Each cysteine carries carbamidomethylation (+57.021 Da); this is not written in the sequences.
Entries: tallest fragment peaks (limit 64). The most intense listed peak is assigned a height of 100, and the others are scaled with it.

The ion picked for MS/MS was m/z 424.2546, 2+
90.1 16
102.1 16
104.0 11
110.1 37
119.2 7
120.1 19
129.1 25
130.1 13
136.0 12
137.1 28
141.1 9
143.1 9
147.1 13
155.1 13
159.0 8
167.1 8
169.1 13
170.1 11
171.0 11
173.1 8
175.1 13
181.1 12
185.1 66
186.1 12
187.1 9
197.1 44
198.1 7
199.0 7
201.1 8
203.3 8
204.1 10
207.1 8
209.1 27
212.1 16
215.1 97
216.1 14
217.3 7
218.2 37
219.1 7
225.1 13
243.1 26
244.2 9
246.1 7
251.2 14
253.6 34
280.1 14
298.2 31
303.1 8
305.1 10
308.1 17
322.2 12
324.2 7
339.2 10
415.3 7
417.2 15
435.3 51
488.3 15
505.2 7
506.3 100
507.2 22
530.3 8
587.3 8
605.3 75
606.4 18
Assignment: ELVAHLR(+10)
Probability correct: 99%
Formula: C31[13C]6H64N8[15N]4O10 | Source protein: Gamma-tubulin complex component 2 (TUBGCP2, Q9BSJ2) | Location: 508-514 | Organism: Homo sapiens | Precursor neutral mass: 846.495 Da | Order taken from the database: E1-L2
Annotation:
90.1 16 none
102.1 16 a1
104.0 11 none
110.1 37 H immonium
119.2 7 none
120.1 19 none
129.1 25 none
130.1 13 none
136.0 12 none
137.1 28 none
141.1 9 none
143.1 9 none
147.1 13 none
155.1 13 none
159.0 8 none
167.1 8 y1-H2O
169.1 13 none
170.1 11 none
171.0 11 none
173.1 8 none
175.1 13 none
181.1 12 none
185.1 66 y1
186.1 12 none
187.1 9 none
197.1 44 none
198.1 7 none
199.0 7 none
201.1 8 none
203.3 8 none
204.1 10 none
207.1 8 none
209.1 27 none
212.1 16 none
215.1 97 a2
216.1 14 none
217.3 7 none
218.2 37 none
219.1 7 none
225.1 13 b2-H2O
243.1 26 b2
244.2 9 none
246.1 7 none
251.2 14 none
253.6 34 y4++
280.1 14 none
298.2 31 y2
303.1 8 none
305.1 10 none
308.1 17 none
322.2 12 none
324.2 7 b3-H2O
339.2 10 none
415.3 7 p-H2O++
417.2 15 y3-H2O
435.3 51 y3
488.3 15 none
505.2 7 none
506.3 100 y4
507.2 22 y4 iso1
530.3 8 none
587.3 8 none
605.3 75 y5
606.4 18 y5 iso1

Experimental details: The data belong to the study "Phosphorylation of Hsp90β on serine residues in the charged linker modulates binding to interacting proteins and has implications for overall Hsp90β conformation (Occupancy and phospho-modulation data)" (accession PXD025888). Sample source (organism): Homo sapiens. The spectra were recorded on Orbitrap Fusion. Fragment m/z values are accurate only to about 0.5.